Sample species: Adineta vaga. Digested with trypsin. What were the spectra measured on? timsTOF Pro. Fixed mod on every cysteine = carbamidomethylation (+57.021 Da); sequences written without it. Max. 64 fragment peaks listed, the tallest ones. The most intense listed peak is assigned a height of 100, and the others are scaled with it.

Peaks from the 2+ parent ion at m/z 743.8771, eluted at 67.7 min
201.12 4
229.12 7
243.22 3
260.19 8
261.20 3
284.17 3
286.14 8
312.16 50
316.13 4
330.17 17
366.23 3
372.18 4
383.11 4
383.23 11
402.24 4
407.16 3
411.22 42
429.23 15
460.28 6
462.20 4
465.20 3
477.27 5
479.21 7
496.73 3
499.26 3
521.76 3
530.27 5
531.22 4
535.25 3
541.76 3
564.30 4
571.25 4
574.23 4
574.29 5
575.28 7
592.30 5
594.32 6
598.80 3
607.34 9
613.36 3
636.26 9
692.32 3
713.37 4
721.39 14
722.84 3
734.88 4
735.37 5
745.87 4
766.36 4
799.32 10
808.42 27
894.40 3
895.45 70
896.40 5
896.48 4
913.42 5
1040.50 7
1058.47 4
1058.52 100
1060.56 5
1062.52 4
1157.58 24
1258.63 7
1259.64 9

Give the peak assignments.
y9 1058.52, y8 895.45, b3-H2O 312.16, b4-H2O 411.22, y7 808.42, y10 1157.58, b3 330.17, b4 429.23, y6 721.39, y5 607.34, y11 M+1 1259.64, y2 260.19, y11 1258.63, y9-H2O 1040.50, b2 229.12, y4 460.28, internal-LTVY 477.27, precursor-NH3(2+) 735.37, b5-H2O 574.29, b5 592.30, precursor-H2O(2+) 734.88, b7 766.36, a5 564.30, a2 201.12

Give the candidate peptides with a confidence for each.
1. DLTVYSSNFAELK - 99%

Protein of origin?
Vacuolar protein sorting-associated protein 13 (EDS130_LOCUS27669, A0A814ZKD8, Adineta ricciae), residues 1677 to 1689 (other genes whose proteins hold it: 3).

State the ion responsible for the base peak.
The identity of the m/z 1058.52 peak is y9: the last 9 residues (YSSNFAELK), charge 1+.

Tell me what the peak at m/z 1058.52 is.
mz=1058.52; ion=y9; description=the last 9 residues (YSSNFAELK), charge 1+